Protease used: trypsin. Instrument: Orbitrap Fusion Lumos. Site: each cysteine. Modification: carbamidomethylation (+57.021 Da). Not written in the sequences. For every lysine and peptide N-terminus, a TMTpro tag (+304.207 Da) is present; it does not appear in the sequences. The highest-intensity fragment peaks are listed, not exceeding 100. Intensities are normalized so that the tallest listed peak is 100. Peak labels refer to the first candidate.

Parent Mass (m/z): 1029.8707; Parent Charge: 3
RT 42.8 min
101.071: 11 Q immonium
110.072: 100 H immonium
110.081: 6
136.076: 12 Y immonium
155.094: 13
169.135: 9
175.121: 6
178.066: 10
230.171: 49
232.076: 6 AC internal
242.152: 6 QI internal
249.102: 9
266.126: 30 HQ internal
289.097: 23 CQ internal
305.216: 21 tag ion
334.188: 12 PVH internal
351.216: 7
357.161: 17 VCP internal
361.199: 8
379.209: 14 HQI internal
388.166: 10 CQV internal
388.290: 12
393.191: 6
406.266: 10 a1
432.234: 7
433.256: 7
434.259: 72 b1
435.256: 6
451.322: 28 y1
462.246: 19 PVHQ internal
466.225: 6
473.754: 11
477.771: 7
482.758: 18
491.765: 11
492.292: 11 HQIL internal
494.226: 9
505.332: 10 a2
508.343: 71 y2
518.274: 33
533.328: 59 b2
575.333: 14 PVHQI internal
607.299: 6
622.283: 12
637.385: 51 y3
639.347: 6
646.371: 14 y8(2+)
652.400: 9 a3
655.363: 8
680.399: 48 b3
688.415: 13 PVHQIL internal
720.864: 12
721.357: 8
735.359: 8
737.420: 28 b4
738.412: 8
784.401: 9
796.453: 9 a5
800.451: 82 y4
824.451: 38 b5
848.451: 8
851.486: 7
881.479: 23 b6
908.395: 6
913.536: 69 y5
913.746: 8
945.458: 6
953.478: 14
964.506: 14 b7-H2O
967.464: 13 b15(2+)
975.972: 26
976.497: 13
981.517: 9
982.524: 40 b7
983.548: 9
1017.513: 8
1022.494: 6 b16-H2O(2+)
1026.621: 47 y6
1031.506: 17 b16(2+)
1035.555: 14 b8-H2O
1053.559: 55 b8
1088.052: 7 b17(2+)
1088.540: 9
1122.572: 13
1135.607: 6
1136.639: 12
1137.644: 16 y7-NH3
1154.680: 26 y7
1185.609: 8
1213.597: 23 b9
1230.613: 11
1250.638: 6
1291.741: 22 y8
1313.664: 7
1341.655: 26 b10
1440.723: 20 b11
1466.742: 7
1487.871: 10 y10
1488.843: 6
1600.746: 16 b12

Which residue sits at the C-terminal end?
Lysine, K.

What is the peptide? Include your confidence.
{"EVFGSGTACQVCPVHQILYEGK": "secure"}